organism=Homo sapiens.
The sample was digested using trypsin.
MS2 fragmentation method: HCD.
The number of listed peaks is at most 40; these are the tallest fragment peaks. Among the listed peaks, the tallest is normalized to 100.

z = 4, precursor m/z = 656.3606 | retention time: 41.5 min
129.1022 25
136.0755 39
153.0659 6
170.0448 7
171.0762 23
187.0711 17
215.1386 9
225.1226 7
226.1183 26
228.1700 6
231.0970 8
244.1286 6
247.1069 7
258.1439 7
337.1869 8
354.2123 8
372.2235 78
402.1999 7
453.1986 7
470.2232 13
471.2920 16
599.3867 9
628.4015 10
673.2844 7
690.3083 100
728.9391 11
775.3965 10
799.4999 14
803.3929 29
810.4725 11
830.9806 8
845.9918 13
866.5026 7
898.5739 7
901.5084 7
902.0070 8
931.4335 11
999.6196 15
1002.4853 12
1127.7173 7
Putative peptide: [+42.0106]-ELGEYGLQAYTEVKTVTVKVPQK (0.90)
From protein: Aldehyde dehydrogenase, mitochondrial (ALDH2, P05091); Species: Homo sapiens; Order not fixed by the main ion series: E1-Q8, T11-V13, T17-V18, P21-K23
What each peak is:
y_3 372.2235
Y immonium 136.0755
b_14-H2O^2 803.3929
internal PQ 226.1183
y_1-H2O 129.1022
internal GE 187.0711
y_4 471.2920
y_9 999.6196
y_7 799.4999
y_15^2 845.9918
y_14^2 810.4725
y_13^2 728.9391
y_5 599.3867
y_3-H2O 354.2123
y_16-NH3^2 13C 902.0070
internal TE 231.0970
b_6-H2O 673.2844
y_8 898.5739
y_10 1127.7173
b_4-H2O 453.1986
y_16-NH3^2 901.5084
y_2-NH3 258.1439
internal VK 228.1700